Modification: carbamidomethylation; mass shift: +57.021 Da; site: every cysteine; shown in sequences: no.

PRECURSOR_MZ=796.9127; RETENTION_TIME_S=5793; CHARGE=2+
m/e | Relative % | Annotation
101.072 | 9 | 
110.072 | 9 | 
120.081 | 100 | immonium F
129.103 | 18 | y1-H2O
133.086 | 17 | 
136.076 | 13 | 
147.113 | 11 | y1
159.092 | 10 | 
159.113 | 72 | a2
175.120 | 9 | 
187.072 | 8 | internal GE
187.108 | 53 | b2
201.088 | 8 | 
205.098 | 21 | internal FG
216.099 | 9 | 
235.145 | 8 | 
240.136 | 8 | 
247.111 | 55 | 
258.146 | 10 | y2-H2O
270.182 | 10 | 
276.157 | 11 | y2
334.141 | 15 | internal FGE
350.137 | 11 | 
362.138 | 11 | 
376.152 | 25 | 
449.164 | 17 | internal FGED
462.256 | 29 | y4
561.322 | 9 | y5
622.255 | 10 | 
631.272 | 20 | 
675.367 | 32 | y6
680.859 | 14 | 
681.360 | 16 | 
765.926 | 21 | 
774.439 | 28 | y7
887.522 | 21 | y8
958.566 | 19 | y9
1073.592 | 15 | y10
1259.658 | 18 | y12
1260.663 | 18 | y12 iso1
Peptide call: SVFGEDALVNVSVEK, 0.99
PTMs: none; Chemical formula: C70H113N17O25; Theoretical neutral mass: 1591.8094 Da; Intensity explained: 64%; Bond coverage: 11 of 14; Taxon: Marchantia polymorpha; Order not shown by the fragments: S1-V2, G4-E5, S12-V13

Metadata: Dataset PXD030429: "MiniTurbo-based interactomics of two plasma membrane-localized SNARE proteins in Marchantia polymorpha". The biological material was derived from Marchantia polymorpha. For digestion, trypsin was used. Spectra were recorded on Q Exactive using HCD fragmentation.